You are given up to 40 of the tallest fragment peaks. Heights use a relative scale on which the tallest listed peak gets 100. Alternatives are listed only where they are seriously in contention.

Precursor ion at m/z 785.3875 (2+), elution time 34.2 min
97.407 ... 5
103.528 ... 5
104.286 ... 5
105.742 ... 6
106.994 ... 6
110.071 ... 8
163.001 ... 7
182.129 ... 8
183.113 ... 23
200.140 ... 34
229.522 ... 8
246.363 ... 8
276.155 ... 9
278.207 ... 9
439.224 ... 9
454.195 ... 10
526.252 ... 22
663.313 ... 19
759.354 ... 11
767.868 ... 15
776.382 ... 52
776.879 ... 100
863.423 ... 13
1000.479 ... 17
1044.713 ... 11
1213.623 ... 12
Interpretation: QVEGGVHSLHSYEK (high)
Modifications: none | Formula: C68H104N20O23 | Calculated mass: 1568.7583 Da | Mass error: +1.4 ppm | Cleavages seen: 7 of 13 | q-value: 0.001 | Source protein: Inosine-5'-monophosphate dehydrogenase 2 (IMPDH2, P12268) | Protein positions: 498-511 | Protein's organism: Homo sapiens | Precursor neutral mass: 1568.760 Da | Peptide ends: one end was not made by the enzyme | Order not fixed by the main ion series: Q1-V6, E13-K14
Explained peaks:
- 276.16: y2
- 439.22: y3
- 526.25: y4
- 663.31: y5
- 776.38: y6
- 863.42: y7
- 1000.48: y8
- 759.35: y6-NH3
- 454.20: b5-NH3
- 200.14: a2
- 776.88: precursor-NH3^2
- 110.07: Imm-H

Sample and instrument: Taxon: Homo sapiens. Sample conditions: strain: HCCLM3; material: cells; treatment: ionizing irradiation; extract: CRTC2 pull-down, tryptic digest. For digestion, trypsin was used. Precursors were fragmented using HCD; instrument: Orbitrap Eclipse.